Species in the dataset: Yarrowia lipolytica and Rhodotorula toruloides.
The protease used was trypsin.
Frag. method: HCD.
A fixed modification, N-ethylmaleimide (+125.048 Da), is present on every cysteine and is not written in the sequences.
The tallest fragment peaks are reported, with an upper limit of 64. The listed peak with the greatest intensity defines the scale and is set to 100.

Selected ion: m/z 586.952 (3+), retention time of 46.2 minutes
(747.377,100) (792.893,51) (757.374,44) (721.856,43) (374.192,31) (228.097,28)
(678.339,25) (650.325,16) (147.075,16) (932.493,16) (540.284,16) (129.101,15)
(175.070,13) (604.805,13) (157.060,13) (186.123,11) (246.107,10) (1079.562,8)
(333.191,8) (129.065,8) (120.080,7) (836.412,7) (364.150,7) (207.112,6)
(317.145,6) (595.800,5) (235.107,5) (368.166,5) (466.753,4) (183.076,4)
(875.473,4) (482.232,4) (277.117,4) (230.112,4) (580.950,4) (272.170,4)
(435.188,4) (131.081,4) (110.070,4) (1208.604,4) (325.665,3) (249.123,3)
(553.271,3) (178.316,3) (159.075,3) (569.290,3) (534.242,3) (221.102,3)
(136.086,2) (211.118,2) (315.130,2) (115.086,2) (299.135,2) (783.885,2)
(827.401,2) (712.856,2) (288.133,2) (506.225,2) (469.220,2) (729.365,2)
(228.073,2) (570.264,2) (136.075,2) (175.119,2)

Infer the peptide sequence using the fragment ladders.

Taking the precursor at m/z 586.952 with its charge of 3+, we get a neutral mass of 1757.834 Da.

The y series is read from the C-terminus and starts from water plus a proton (19.018):
y1 175.119: +156.101 = R
y(n) 482.232: +307.113 = a stretch of undetermined residues
y(n) 553.271: +71.039 = A
y(n) 650.325: +97.054 = P
y(n) 747.377: +97.052 = P
y(n) 875.473: +128.096 = K
y(n) 932.493: +57.020 = G
y(n) 1079.562: +147.069 = F
y(n) 1208.604: +129.042 = E
Spacing between the final y ion and MH+: 550.24 = a stretch of undetermined residues

The b ladder begins at 1.007 (a proton) and is read from the N-terminus:
b2 175.070: +174.063 = perhaps S + S
b3 246.107: +71.037 = A
b4 317.145: +71.038 = A

Across the two ladders, b 317.145 to the complement of y 1208.604: 234.10 = a gap that may be A + Y, or F + S, or H + P (this step gives no order)

From these steps alone: <174.063>AA<234.10>EFGKPPA<307.113>R.

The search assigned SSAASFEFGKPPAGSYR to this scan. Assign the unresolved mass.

SS weighs 174.064, for the gap of 174.063.
SF weighs 234.100, for the gap of 234.10.
GSY weighs 307.117, for the gap of 307.113.
Total: 1757.837 Da calculated, 1757.834 Da from the precursor.

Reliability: 99%
Labelled peaks:
ion	m/z
immonium F	120.080
int(AG)	129.065
int(SA-CO)	131.081
immonium Y	136.075
a2	147.075
b2-H2O	157.060
int(SA)	159.075
b2	175.070
y1	175.119
int(GK)	186.123
int(SF-CO)	207.112
b3-H2O	228.097
int(SAA)	230.112
int(SF)	235.107
b3	246.107
int(FE-CO)	249.123
int(FE)	277.117
b4-H2O	299.135
b4	317.145
y6^2+	325.665
int(FGK)	333.191
int(SFE)	364.150
y7^2+	374.192
int(ASFE)	435.188
y9^2+	466.753
y4	482.232
y10^2+	540.284
y5	553.271
precursor-H2O^3+	580.950
y11-H2O^2+	595.800
y11^2+	604.805
y6	650.325
y12^2+	678.339
y13-H2O^2+	712.856
y13^2+	721.856
y7-H2O	729.365
y7	747.377
y14^2+	757.374
y15-H2O^2+	783.885
y15^2+	792.893
y16-H2O^2+	827.401
y16^2+	836.412
y8	875.473
y9	932.493
y10	1079.562
y11	1208.604